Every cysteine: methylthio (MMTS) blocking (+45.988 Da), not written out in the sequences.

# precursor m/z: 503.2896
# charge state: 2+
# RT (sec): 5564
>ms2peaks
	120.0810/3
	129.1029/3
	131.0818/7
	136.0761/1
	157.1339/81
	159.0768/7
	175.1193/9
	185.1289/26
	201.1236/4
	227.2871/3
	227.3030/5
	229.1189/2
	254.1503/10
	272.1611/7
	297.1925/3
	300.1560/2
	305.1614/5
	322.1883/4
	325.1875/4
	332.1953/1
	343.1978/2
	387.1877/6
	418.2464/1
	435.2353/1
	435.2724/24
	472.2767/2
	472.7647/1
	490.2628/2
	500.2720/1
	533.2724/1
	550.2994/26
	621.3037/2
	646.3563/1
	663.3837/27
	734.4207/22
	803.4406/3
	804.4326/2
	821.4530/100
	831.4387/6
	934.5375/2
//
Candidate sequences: {"ALSALDIFR": 0.99}
Modifications: none; Formula: C46H76N12O13; Calculated monoisotopic mass: 1004.5655 Da; Mass error: -0.8 ppm; Intensity explained: 93%; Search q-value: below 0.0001; Precursor neutral mass: 1004.565 Da; Residues whose order the peaks leave open: none
Peak annotations:
imm F	120.0810
int SA-CO	131.0818
a(2)	157.1339
int SA	159.0768
y(1)	175.1193
b(2)	185.1289
int LS	201.1236
int LD	229.1189
b(3)-H2O	254.1503
b(3)	272.1611
int ALD	300.1560
y(2)-NH3	305.1614
y(2)	322.1883
b(4)-H2O	325.1875
y(5)++	332.1953
b(4)	343.1978
int SALD	387.1877
y(3)-NH3	418.2464
y(3)	435.2724
y(4)-NH3	533.2724
y(4)	550.2994
y(5)-NH3	646.3563
y(5)	663.3837
y(6)	734.4207
y(7)-H2O	803.4406
y(7)-NH3	804.4326
y(7)	821.4530
y(8)	934.5375

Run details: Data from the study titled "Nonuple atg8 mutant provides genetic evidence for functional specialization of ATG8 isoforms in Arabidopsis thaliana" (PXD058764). Organism of origin: Arabidopsis thaliana. Conditions of this sample: strain: Col-0; material: seedlings, 7-day-old; extract: streptavidin pull-down of biotinylated proteins, on-bead trypsin digest. Protein digestion was performed with trypsin. How were the spectra acquired? On Orbitrap Exploris 480, using HCD.